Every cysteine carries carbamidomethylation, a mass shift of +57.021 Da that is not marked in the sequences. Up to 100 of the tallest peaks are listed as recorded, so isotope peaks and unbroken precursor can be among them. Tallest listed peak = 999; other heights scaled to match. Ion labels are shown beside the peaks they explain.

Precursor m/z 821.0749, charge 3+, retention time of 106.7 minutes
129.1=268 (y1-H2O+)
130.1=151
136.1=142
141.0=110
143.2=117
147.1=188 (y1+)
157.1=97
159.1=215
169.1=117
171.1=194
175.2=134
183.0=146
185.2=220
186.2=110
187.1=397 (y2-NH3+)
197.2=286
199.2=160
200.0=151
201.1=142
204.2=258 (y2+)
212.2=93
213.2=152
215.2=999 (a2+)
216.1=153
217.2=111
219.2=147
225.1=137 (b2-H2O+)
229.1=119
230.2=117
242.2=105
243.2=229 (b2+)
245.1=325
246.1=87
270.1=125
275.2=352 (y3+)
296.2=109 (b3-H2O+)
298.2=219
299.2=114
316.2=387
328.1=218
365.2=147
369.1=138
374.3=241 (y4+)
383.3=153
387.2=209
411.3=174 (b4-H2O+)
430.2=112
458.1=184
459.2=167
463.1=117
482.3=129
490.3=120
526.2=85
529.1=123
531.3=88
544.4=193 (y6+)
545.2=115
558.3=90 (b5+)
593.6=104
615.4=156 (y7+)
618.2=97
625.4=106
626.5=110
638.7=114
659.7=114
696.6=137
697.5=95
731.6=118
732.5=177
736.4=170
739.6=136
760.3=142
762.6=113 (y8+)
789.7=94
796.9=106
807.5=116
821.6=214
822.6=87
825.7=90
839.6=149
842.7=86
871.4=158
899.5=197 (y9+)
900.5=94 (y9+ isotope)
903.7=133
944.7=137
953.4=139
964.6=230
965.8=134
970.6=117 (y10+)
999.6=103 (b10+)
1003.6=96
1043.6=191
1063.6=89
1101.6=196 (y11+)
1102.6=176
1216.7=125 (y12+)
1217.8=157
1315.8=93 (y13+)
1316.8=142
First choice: EIADEVGATLM[Oxidation]VDMAHFAGLVAGK, probability 0.98
Chemical formula: C107H173N27O35S2
Theoretical neutral mass: 2460.2029 Da
Intensity explained: 30%
Bonds covered: 15 of 23
From protein: Serine hydroxymethyltransferase (glyA, A0R2V7)
Protein positions: 247-270
Organism: Mycolicibacterium smegmatis
Neutral mass: 2460.203 Da

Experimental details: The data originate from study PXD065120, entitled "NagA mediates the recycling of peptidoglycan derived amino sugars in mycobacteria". The sample derives from Mycolicibacterium smegmatis. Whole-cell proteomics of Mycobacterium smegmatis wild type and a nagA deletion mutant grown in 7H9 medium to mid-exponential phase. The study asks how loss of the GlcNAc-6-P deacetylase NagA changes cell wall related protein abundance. Recorded for this sample: material: whole cells; medium: Middlebrook 7H9; time: mid-exponential phase (OD600 0.8); genotype: wild type. Proteolysis was carried out with trypsin. Instrument for these spectra: Orbitrap Fusion. MS2 resolution: low (0.5 m/z tolerance).